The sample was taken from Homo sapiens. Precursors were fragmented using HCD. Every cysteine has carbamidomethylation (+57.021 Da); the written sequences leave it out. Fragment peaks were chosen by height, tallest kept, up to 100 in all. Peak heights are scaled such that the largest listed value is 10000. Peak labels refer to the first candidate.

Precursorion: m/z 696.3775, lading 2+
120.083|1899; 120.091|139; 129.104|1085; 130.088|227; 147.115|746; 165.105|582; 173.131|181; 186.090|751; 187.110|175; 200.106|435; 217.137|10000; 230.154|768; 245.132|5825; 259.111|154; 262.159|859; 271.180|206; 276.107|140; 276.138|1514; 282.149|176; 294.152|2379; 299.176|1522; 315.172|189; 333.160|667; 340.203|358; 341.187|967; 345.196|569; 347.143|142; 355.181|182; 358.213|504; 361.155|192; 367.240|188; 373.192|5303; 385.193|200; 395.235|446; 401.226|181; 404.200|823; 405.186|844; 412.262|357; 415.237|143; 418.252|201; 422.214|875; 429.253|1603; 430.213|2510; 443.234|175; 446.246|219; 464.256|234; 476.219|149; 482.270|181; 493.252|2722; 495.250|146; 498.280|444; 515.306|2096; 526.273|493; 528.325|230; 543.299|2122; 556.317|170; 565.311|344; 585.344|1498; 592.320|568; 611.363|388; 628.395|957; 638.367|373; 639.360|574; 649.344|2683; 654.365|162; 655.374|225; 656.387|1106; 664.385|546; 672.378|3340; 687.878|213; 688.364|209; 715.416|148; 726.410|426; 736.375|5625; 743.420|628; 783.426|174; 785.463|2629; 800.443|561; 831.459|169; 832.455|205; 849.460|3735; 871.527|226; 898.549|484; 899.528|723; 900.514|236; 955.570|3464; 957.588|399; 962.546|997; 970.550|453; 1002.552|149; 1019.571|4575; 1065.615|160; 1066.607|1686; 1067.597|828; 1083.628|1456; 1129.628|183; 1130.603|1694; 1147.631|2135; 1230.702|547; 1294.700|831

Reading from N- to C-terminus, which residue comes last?
It is lysine (K).

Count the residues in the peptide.
It contains 13 residues.

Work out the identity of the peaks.
m/z 147.12: y1 +K
m/z 294.15: y2 +M(ox)
m/z 422.21: y3 +Q
m/z 493.25: y4 +A
m/z 592.32: y5 +V
m/z 649.34: y6 +G
m/z 736.38: y7 +S
m/z 849.46: y8 +L
m/z 962.55: y9 +L
m/z 1019.57: y10 +G
m/z 1147.63: y11 +Q
m/z 1294.70: y12 +F
m/z 245.13: b2 +PF
m/z 373.19: b3 +Q
m/z 430.21: b4 +G
m/z 543.30: b5 +L
m/z 656.39: b6 +L
m/z 743.42: b7 +S
m/z 800.44: b8 +G
m/z 970.55: b10 +VA
m/z 129.10: y1-H2O
m/z 130.09: y1-NH3
m/z 230.15: y2-CH4SO
m/z 358.21: y3-CH4SO
m/z 404.20: y3-H2O
m/z 405.19: y3-NH3
m/z 429.25: y4-CH4SO
m/z 528.33: y5-CH4SO
m/z 585.34: y6-CH4SO
m/z 672.38: y7-CH4SO
m/z 785.46: y8-CH4SO
m/z 831.46: y8-H2O
m/z 898.55: y9-CH4SO
m/z 955.57: y10-CH4SO
m/z 1002.55: y10-NH3
m/z 1083.63: y11-CH4SO
m/z 1129.63: y11-H2O
m/z 1130.60: y11-NH3
m/z 565.31: y11-H2O++
m/z 1230.70: y12-CH4SO
m/z 355.18: b3-H2O
m/z 526.27: b5-NH3
m/z 639.36: b6-NH3
m/z 217.14: a2
m/z 345.20: a3
m/z 515.31: a5
m/z 628.40: a6
m/z 664.39: p-CH4SO++
m/z 186.09: QG internal
m/z 200.11: AQ internal
m/z 276.11: QM(ox) internal
m/z 276.14: FQ internal
m/z 299.18: QGL internal
m/z 315.17: SGVA internal
m/z 333.16: FQG internal
m/z 347.14: AQM(ox) internal
m/z 412.26: QGLL internal
m/z 446.25: FQGL internal
m/z 120.08: imm. F

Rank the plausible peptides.
PFQGLLSGVAQM(ox)K, confident, 99%

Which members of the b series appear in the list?
b2, b3, b4, b5, b6, b7, b8 and b10.

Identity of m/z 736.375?
Peak at m/z 736.375, assigned y7: the last 7 residues (SGVAQMK), charge 1+.

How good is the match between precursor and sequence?
Taking 696.3712 as the calculated m/z, the error equals +9.0 ppm.